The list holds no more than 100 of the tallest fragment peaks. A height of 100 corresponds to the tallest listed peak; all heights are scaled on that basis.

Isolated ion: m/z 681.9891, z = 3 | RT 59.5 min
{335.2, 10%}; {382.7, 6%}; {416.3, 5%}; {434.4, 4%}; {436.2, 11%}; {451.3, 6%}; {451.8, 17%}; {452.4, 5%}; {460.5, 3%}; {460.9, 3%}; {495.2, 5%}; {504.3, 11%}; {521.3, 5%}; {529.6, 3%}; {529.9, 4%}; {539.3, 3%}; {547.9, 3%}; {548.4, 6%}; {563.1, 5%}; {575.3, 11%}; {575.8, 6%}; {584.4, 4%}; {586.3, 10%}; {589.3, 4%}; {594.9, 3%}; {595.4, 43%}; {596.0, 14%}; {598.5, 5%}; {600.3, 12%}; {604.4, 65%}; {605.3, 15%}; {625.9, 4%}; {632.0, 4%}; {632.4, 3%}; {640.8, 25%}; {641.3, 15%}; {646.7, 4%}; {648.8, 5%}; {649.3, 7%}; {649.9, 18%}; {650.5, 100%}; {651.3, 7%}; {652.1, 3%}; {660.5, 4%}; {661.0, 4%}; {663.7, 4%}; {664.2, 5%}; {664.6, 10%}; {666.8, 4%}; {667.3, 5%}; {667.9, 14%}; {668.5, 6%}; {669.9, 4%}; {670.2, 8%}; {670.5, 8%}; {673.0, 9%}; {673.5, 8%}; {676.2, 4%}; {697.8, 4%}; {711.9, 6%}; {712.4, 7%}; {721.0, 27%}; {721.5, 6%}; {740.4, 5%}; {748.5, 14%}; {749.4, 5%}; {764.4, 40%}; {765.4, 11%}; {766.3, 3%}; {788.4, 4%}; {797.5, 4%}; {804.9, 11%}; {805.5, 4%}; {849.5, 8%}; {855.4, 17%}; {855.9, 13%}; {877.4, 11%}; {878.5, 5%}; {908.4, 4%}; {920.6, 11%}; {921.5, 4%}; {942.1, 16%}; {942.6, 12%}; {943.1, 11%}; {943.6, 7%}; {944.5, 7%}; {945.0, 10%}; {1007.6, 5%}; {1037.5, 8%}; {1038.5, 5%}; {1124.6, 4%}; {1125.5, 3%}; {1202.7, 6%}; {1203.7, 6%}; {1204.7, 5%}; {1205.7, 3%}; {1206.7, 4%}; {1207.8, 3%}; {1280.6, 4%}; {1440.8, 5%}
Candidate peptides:
1. [TMTpro]-SADGLTASC[Carbamidomethyl]LC[Carbamidomethyl]PATC[Carbamidomethyl]R - 99%
Chemical formula: C75[13C]7H139N23[15N]2O29S3 | Organism: Homo sapiens | Observed mass: 2042.945 Da | Order taken from the database: S1-L5, P12-A13, C15-R16
Ion assignments: 335.2 y2; 436.2 y3; 604.4 y5; 764.4 y6; 877.4 y7; 1037.5 y8; 1124.6 y9; 598.5 y10++; 648.8 y11++; 748.5 b5; 849.5 b6; 920.6 b7; 1007.6 b8; 504.3 b8++; 584.4 b9++; 1280.6 b10; 640.8 b10++; 1440.8 b11; 721.0 b11++; 804.9 b13++; 855.4 b14++; 586.3 y5-H2O; 575.3 b9-H2O++; 605.3 y5 isotope; 749.4 b5 isotope; 765.4 y6 isotope; 878.5 y7 isotope; 921.5 b7 isotope; 1038.5 y8 isotope; 1125.5 y9 isotope

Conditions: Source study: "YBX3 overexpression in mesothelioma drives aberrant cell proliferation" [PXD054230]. Sample species: Homo sapiens. The study examines changes in RNA-binding proteins in malignant pleural mesothelioma using orthogonal organic phase separation (OOPS). Interfaces (RNA-bound proteins) and inputs (total proteome) of three patient-derived mesothelioma cell lines and healthy primary control cells grown under standard conditions were TMT-multiplexed and analysed, with each deposited result covering all cell lines. Sample details: material: cultured cells; extract: OOPS interface (RNA-bound proteins); mixed conditions: mesothelioma patient-derived cell lines 7T, 8T, 13T and healthy primary control cells. The proteins were cleaved with trypsin. For these measurements the instrument was Orbitrap Fusion Lumos and fragmentation was done by CID. Fragment masses are of low resolution, good to about 0.5 m/z.